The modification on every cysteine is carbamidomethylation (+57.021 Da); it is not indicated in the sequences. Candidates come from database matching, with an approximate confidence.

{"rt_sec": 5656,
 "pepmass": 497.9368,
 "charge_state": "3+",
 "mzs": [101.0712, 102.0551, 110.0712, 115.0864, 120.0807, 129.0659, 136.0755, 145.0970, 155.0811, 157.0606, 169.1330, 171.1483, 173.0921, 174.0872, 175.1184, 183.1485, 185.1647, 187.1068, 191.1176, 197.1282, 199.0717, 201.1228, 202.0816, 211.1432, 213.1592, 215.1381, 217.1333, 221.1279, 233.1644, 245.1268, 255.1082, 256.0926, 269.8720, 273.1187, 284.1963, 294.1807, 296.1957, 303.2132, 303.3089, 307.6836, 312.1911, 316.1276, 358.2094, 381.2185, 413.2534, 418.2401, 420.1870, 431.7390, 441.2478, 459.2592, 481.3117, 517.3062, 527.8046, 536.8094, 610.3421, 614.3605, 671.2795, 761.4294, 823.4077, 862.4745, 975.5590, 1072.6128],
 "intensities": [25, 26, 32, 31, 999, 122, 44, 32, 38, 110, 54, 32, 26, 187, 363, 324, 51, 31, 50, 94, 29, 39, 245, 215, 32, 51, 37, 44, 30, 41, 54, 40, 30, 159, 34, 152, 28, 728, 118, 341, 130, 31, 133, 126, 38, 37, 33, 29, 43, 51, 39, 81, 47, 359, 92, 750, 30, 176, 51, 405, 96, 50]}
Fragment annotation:
y1 +R	175.12
y2 +K	303.21
y3 +D	418.24
y4 +V	517.31
y5 +P	614.36
y5(2+)	307.68
y6 +F	761.43
y6(2+)	381.22
y7 +T	862.47
y7(2+)	431.74
y8 +L	975.56
y9 +P	1072.61
y9(2+)	536.81
y10(2+) +F	610.34
b2 +NS	202.08
b3 +A	273.12
b4 +F	420.19
y9-H2O(2+)	527.80
b3-H2O	255.11
b3-NH3	256.09
a2	174.09
a3	245.13
internal PV-CO	169.13
internal PL-CO	183.15
internal PV	197.13
internal PL	211.14
internal LT	215.14
internal PLT-H2O	294.18
internal PLT	312.19
internal FPL	358.21
internal FPLT	459.26
imm(F)	120.08
Possible peptides:
* NSAFPLTFPVDKR	near certain, 99%
Modifications: none
Molecular formula: C69H106N18O19
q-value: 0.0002
From protein: Transmembrane protease serine 9 (TMPRSS9, A0A2B4SA38)

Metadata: Protein cleavage by trypsin. Instrument of acquisition: Q Exactive HF.